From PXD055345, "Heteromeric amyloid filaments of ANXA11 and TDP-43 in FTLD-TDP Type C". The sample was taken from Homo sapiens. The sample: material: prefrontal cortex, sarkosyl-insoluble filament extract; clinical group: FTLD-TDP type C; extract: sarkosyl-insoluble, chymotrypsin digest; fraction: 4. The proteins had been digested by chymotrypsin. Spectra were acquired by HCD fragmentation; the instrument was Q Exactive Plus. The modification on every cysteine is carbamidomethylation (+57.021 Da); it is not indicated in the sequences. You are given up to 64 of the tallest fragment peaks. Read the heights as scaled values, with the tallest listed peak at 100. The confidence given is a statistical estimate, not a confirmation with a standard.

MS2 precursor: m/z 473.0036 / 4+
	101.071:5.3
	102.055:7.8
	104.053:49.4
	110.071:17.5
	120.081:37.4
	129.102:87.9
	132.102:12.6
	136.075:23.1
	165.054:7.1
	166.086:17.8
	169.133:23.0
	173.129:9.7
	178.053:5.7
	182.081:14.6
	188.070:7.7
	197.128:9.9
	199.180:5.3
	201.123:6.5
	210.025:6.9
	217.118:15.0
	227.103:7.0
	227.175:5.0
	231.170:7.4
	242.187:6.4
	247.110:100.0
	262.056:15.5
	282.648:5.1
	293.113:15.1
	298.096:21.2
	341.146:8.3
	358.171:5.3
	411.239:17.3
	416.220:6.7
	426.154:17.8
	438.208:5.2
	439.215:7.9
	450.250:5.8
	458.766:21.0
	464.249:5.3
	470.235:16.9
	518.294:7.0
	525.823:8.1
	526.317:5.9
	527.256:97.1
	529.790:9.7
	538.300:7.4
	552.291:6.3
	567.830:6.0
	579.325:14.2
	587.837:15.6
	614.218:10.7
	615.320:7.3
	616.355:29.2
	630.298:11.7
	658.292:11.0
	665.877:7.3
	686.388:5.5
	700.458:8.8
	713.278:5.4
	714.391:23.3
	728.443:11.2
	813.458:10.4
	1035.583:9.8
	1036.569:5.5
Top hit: RTPDGMPVKNLQLKEY, probable, 90%
Modified residues: none
Calculated mass: 1887.9877 Da
Error: -1.3 ppm
Matched intensity: 33%
Protein: RNA-binding protein 6 (RBM6, P78332)
Protein positions: 477-492
Taxon: Homo sapiens
Neutral mass: 1887.985 Da
Assigned peaks:
	101.071:5.3 "imm(Q)"
	102.055:7.8 "imm(E)"
	104.053:49.4 "imm(M)"
	110.071:17.5 "none"
	120.081:37.4 "none"
	129.102:87.9 "none"
	132.102:12.6 "none"
	136.075:23.1 "imm(Y)"
	165.054:7.1 "none"
	166.086:17.8 "none"
	169.133:23.0 "none"
	173.129:9.7 "none"
	178.053:5.7 "none"
	182.081:14.6 "y1"
	188.070:7.7 "none"
	197.128:9.9 "none"
	199.180:5.3 "none"
	201.123:6.5 "none"
	210.025:6.9 "none"
	217.118:15.0 "none"
	227.103:7.0 "none"
	227.175:5.0 "none"
	231.170:7.4 "none"
	242.187:6.4 "none"
	247.110:100.0 "none"
	262.056:15.5 "none"
	282.648:5.1 "none"
	293.113:15.1 "y2-H2O"
	298.096:21.2 "none"
	341.146:8.3 "none"
	358.171:5.3 "none"
	411.239:17.3 "y10 3+"
	416.220:6.7 "none"
	426.154:17.8 "none"
	438.208:5.2 "none"
	439.215:7.9 "y3"
	450.250:5.8 "none"
	458.766:21.0 "none"
	464.249:5.3 "none"
	470.235:16.9 "b4"
	518.294:7.0 "y8 2+"
	525.823:8.1 "none"
	526.317:5.9 "none"
	527.256:97.1 "b5"
	529.790:9.7 "none"
	538.300:7.4 "none"
	552.291:6.3 "none"
	567.830:6.0 "y9 2+"
	579.325:14.2 "none"
	587.837:15.6 "none"
	614.218:10.7 "none"
	615.320:7.3 "none"
	616.355:29.2 "y10 2+"
	630.298:11.7 "a6"
	658.292:11.0 "b6"
	665.877:7.3 "none"
	686.388:5.5 "none"
	700.458:8.8 "none"
	713.278:5.4 "none"
	714.391:23.3 "none"
	728.443:11.2 "none"
	813.458:10.4 "none"
	1035.583:9.8 "y8"
	1036.569:5.5 "none"